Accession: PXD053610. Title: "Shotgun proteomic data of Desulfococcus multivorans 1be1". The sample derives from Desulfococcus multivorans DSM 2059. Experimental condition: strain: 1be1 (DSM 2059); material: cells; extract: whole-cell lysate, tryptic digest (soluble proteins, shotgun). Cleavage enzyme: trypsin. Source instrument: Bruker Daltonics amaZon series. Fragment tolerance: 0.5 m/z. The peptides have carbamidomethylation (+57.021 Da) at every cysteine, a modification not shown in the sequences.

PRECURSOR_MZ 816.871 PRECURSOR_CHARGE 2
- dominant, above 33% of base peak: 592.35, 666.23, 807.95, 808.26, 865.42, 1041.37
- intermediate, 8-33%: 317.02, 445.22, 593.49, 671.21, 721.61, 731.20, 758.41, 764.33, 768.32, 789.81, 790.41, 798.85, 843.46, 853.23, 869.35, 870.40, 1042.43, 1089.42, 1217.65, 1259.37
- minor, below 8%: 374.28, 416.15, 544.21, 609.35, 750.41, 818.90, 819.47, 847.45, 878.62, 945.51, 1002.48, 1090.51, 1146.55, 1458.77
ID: TAENAGSHTGDFAGAAR (secure, 99%)
Theoretical neutral mass: 1631.7288 Da | Matched intensity: 75% | Species: Desulfococcus multivorans | Neutral mass: 1631.727 Da | Order not fixed by the main ion series: T1-A2, G10-D11
Labelled peaks: 807.95 parent-H2O^2, 865.42 y9, 1041.37 b11, 666.23 y14^2, 592.35 y6, 869.35 b9, 764.33 y8, 1042.43 b11 13C, 731.20 y15^2, 1217.65 y13, 1259.37 b13, 768.32 b8, 870.40 b9 13C, 593.49 y6 13C, 1089.42 y11, 445.22 y5, 317.02 y3, 847.45 y9-H2O, 1458.77 b16, 1090.51 y11 13C, 416.15 b4, 1002.48 y10, 374.28 y4, 544.21 b6, 609.35 y13^2, 1146.55 y12, 750.41 b8-H2O